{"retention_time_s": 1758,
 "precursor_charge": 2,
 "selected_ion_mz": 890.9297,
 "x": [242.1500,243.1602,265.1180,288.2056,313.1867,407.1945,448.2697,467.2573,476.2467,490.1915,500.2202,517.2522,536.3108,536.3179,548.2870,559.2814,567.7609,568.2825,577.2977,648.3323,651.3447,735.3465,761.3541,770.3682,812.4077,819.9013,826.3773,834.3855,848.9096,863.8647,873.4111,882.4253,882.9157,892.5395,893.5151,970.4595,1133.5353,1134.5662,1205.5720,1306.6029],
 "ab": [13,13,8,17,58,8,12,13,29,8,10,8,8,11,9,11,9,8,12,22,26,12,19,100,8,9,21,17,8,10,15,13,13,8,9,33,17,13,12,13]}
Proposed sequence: IQAYTAYGFDDNKFK
Confidence: low, 50%
Other candidates: LQAYTAYGFDDNKFK (low, 50%)
Neutral mass: 1779.845 Da
Fragment matches (top candidate): 242.1500 -> b2, 265.1180 -> internal YT, 313.1867 -> b3, 407.1945 -> internal AYTA, 476.2467 -> b4, 536.3179 -> y4, 559.2814 -> b5-H2O, 577.2977 -> b5, 648.3323 -> b6, 651.3447 -> y5, 761.3541 -> y13-H2O(2+), 834.3855 -> y14(2+), 882.4253 -> precursor-NH3(2+), 970.4595 -> y8, 1133.5353 -> y9

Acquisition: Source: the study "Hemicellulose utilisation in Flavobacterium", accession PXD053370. The sample was taken from Flavobacterium sp. F52. Proteolytic enzyme: trypsin. The experiment used Orbitrap Fusion as its mass spectrometer.